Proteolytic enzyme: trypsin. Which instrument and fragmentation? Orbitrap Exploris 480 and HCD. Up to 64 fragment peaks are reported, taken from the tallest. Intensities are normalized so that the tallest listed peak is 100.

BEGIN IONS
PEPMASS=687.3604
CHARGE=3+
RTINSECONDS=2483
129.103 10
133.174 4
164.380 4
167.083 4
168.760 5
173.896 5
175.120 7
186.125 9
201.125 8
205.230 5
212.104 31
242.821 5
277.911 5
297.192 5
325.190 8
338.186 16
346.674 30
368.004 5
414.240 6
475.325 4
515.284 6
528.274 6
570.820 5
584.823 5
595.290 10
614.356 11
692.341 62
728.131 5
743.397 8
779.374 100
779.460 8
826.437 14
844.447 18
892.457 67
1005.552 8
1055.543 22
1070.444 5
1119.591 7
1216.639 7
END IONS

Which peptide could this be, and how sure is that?
#1 VGKETVETPNILSPQEYR - secure

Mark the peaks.
175.120 [y1]; 338.186 [y2]; 595.290 [y4]; 692.341 [y5]; 346.674 [y5(2+)]; 779.374 [y6]; 892.457 [y7]; 1005.552 [y8]; 1119.591 [y9]; 1216.639 [y10]; 414.240 [b4]; 515.284 [b5]; 614.356 [b6]; 743.397 [b7]; 844.447 [b8]; 1055.543 [b10]; 528.274 [b10(2+)]; 584.823 [b11(2+)]; 826.437 [b8-18]; 129.103 [a2]; 186.125 [internal GK]; 201.125 [internal TV]; 212.104 [internal PN]; 325.190 [internal PNI]

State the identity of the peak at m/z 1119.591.
m/z 1119.591 = y9; the last 9 residues (NILSPQEYR), charge 1+.

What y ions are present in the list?
y1, y2, y4, y5, y6, y7, y8, y9 and y10.

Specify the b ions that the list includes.
b4, b5, b6, b7, b8, b10 and b11.

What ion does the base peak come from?
The m/z 779.374 peak is y6, meaning the last 6 residues (SPQEYR), charge 1+.